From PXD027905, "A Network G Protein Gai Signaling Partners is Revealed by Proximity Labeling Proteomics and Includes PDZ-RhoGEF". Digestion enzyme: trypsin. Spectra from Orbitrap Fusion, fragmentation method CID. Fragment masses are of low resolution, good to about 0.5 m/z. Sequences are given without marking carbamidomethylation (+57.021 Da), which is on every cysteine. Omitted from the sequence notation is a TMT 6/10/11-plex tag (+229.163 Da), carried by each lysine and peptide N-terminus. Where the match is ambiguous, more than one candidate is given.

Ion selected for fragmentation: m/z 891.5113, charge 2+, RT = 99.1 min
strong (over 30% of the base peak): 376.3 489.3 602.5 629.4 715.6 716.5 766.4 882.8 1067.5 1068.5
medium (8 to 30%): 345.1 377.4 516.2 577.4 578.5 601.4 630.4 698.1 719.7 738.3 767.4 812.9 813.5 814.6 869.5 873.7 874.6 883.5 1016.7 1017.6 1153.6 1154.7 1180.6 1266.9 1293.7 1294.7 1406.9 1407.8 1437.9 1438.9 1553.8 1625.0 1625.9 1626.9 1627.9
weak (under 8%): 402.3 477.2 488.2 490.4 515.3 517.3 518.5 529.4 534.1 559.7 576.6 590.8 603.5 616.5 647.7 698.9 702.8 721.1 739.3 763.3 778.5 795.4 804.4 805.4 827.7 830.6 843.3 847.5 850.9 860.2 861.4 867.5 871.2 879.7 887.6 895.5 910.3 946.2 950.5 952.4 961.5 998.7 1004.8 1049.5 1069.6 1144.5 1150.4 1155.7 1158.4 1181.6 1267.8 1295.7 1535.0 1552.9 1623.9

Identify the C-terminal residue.
K, that is, lysine.

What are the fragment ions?
y1 = 376.3; y2 = 489.3; y3 = 602.5; y4 = 715.6; y5 = 830.6; y6 = 887.6; y7 = 1016.7; y8 = 1153.6; y8++ = 577.4; y9 = 1266.9; y11 = 1437.9; y11++ = 719.7; b1 = 345.1; b2 = 402.3; b3 = 516.2; b4 = 629.4; b5 = 766.4; b6 = 895.5; b7 = 952.4; b8 = 1067.5; b9 = 1180.6; b10 = 1293.7; b11 = 1406.9; y5-NH3 = 813.5; y6-H2O = 869.5; y7-H2O = 998.7; b8-H2O = 1049.5; a4 = 601.4; a5 = 738.3; prec-H2O++ = 882.8; y2 M+1 = 490.4; b3 M+1 = 517.3; y3 M+1 = 603.5; b4 M+1 = 630.4; y4 M+1 = 716.5; b5 M+1 = 767.4; y5-NH3 M+1 = 814.6; b8 M+1 = 1068.5; b9 M+1 = 1181.6; y9 M+1 = 1267.8; y11 M+1 = 1438.9

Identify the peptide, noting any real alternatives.
DGNLHEGDIILK - 99%

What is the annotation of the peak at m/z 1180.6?
m/z 1180.6 corresponds to b9, i.e. the first 9 residues (DGNLHEGDI), charge 1+.

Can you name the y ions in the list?
y1, y2, y3, y4, y5, y6, y7, y8, y9 and y11.